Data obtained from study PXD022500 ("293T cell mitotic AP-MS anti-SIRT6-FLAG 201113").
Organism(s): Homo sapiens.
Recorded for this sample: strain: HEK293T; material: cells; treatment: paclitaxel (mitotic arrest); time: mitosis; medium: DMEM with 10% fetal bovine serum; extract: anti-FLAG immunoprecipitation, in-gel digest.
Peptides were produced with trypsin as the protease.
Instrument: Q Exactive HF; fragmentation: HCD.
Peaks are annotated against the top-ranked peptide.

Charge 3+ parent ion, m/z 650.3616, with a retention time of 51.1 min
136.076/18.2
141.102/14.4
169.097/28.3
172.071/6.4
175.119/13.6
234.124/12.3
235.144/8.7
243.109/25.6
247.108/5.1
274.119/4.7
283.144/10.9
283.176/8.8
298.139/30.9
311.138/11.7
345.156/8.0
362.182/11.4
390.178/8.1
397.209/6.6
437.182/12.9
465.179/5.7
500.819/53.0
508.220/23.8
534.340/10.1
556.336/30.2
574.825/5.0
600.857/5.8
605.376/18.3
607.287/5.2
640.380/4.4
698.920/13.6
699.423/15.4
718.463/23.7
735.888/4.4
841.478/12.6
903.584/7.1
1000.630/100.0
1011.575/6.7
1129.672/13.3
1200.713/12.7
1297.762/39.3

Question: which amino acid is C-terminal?
Arginine, i.e. R.

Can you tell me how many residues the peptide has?
17 residues long.

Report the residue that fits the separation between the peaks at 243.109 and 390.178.
Spacing 147.069 -> phenylalanine (F), residue mass 147.068.

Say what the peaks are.
136.076 is imm Y, 141.102 is internal-PA-28, 169.097 is internal-PA, 172.071 is internal-GN, 175.119 is y1, 243.109 is b3, 283.144 is internal-FY-28, 283.176 is internal-PK[+57.0215], 298.139 is internal-PAE, 311.138 is internal-FY, 362.182 is a4, 390.178 is b4, 397.209 is internal-VPAE, 500.819 is y8^2, 534.340 is y4, 556.336 is y9-18^2, 600.857 is y10^2, 605.376 is y5, 640.380 is y11-18^2, 698.920 is y12^2, 699.423 is y12^2 M+1, 718.463 is y6, 903.584 is y7, 1000.630 is y8, 1129.672 is y9, 1200.713 is y10, 1297.762 is y11

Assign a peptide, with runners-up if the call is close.
AGNFYVPAEPK[+57.0215]LAFVIR
Match confidence: 0.90

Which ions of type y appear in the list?
y1, y4, y5, y6, y7, y8, y9, y10, y11 and y12.

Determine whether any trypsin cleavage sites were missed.
Zero missed sites.

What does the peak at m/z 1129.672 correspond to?
The signal at m/z 1129.672 is annotated y9: the last 9 residues (EPKLAFVIR), charge 1+.